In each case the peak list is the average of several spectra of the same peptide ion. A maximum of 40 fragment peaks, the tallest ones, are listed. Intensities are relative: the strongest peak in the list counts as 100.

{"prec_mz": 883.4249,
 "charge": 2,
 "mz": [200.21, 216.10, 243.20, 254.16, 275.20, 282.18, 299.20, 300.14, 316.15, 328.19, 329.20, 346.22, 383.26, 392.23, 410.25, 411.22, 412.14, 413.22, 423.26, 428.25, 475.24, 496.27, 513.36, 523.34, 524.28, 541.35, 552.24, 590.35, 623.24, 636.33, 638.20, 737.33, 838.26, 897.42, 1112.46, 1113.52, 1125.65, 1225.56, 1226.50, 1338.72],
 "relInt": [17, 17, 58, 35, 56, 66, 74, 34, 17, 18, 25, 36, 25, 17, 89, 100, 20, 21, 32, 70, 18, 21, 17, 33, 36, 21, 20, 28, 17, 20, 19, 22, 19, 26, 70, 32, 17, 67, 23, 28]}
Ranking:
* QGLEIISQC(cam)FDEAKQ	99%
Mods: carbamidomethylation on C9 | Elemental formula: C75H120N20O27S | Cleavages seen: 10 of 14 | Protein's organism: Escherichia coli | Residues whose order the peaks leave open: Q1-L3, S7-Q8, K14-Q15
Interpreted peaks: y2 at 275.20, b3-NH3 at 282.18, b3 at 299.20, y3-H2O at 328.19, y3-NH3 at 329.20, y3 at 346.22, b4-H2O at 410.25, b4-NH3 at 411.22, b4-NH3 13C at 412.14, b4 at 428.25, y4 at 475.24, a5 or y8(2+) at 513.36, b5-H2O at 523.34, b5-NH3 at 524.28, b5 at 541.35, y5 at 590.35, b6-H2O at 636.33, y6 at 737.33, y7 at 897.42, y9 at 1112.46, y9 13C at 1113.52, y10 at 1225.56, y10 13C at 1226.50, y11 at 1338.72

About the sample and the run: Taxonomy: Escherichia coli. The technique used to fragment the peptides was HCD. The fragment scans are low resolution (about ±0.5 m/z).